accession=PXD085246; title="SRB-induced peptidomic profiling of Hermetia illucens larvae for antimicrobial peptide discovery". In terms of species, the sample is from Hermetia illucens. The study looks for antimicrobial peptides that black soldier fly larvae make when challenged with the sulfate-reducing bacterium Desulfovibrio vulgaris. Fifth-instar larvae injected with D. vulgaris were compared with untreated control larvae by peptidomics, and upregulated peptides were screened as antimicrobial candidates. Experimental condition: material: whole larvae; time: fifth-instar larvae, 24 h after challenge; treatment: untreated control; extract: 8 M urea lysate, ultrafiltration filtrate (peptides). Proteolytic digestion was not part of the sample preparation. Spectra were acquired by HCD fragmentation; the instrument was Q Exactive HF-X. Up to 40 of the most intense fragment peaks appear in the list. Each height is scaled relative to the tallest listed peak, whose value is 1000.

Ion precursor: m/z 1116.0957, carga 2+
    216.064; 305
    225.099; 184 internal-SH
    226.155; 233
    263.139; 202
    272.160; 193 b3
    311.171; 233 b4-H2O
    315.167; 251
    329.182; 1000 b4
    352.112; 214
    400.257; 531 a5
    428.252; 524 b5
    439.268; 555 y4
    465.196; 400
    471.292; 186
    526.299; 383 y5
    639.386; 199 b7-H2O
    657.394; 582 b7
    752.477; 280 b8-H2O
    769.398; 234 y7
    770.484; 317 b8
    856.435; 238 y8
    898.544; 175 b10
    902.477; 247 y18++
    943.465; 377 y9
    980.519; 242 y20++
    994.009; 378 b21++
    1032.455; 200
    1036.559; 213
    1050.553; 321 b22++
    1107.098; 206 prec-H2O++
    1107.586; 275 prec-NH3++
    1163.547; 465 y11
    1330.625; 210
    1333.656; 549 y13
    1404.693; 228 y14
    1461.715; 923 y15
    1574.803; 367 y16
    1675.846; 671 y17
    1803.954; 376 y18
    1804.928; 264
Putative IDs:
* SAIGVKTLGAGLGYSSGWSHGLI - confident, 99%
Modified residues: none | Precursor mass error: +1.0 ppm | Intensity explained: 81% | Source protein: Uncharacterized protein (HERILL_LOCUS8684, A0A7R8URU7) | Protein positions: 552-574 | Protein's organism: Hermetia illucens